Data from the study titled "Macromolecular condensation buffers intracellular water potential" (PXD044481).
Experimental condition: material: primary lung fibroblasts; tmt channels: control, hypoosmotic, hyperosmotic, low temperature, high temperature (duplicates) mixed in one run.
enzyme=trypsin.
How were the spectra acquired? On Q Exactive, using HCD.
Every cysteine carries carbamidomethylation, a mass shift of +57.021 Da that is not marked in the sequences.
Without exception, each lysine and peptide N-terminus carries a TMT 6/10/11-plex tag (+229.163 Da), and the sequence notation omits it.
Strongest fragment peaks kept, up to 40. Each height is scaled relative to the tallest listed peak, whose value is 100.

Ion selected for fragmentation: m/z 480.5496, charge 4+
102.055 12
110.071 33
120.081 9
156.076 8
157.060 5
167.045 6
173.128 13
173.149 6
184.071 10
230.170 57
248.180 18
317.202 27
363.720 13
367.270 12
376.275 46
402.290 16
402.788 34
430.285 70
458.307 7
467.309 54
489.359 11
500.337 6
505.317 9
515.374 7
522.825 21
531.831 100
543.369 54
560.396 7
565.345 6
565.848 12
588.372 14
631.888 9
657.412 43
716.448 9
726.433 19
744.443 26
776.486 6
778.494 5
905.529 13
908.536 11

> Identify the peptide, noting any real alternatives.
- SLLNSLEEAKK (prob. 0.99)

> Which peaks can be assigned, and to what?
531.83 -> y5²⁺ | 430.29 -> b2 | 230.17 -> cleaved tag | 543.37 -> b3 | 467.31 -> y4²⁺ | 376.28 -> y1 | 657.41 -> b4 | 402.79 -> y3²⁺ | 317.20 -> b1 | 744.44 -> b5 | 522.83 -> y5-H2O²⁺ | 726.43 -> b5-H2O | 402.29 -> a2 | 588.37 -> y6²⁺ | 367.27 -> y2²⁺ | 102.06 -> immonium E | 631.89 -> y7²⁺ | 716.45 -> a5 | 515.37 -> a3 | 458.31 -> y4-H2O²⁺

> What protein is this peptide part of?
Clusterin (Clu, Q06890), residues 68 to 78.

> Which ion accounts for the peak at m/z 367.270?
What appears at m/z 367.270 is y2²⁺, namely the last 2 residues (KK), charge 2+.

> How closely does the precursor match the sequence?
The calculated value is m/z 480.5500, and the resulting error is -0.8 ppm.